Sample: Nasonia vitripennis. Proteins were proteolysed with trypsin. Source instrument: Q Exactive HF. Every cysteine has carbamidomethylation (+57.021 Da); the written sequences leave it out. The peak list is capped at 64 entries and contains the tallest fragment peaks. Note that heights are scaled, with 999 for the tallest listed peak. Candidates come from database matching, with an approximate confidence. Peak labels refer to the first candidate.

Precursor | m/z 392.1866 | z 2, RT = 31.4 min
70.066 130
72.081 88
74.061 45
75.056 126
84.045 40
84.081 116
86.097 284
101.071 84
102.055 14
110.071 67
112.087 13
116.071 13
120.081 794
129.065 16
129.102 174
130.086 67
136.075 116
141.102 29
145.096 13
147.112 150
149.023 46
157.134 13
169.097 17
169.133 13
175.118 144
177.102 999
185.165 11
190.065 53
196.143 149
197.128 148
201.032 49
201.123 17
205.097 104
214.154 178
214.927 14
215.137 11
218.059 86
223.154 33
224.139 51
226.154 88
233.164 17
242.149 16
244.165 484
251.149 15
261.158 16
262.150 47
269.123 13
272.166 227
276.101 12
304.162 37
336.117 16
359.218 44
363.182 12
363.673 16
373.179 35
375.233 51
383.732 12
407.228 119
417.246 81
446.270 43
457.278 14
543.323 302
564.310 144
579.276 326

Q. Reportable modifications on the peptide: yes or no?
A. No reportable modification.

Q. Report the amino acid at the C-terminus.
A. That is lysine (K).

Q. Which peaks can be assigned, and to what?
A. 147.112 is y1 +K | 244.165 is y2 +P | 407.228 is y3 +Y | 579.276 is y5 +GD | 363.673 is y6^2+ +F | 205.097 is b2 +GF | 129.102 is y1-H2O | 130.086 is y1-NH3 | 226.154 is y2-H2O | 177.102 is a2 | 336.117 is GDY internal | 70.066 is immonium P | 84.081 is immonium K-NH3 | 120.081 is immonium F | 136.075 is immonium Y

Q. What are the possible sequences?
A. GFGDYPK [near certain]

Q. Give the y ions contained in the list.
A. y1, y2, y3, y5 and y6.

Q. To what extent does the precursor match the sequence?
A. Theoretical m/z 392.1872; mass error -1.6 ppm.

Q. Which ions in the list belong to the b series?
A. b2.

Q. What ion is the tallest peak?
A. At m/z 177.102 the ion is a2, which denotes the first 2 residues (GF), charge 1+, minus CO.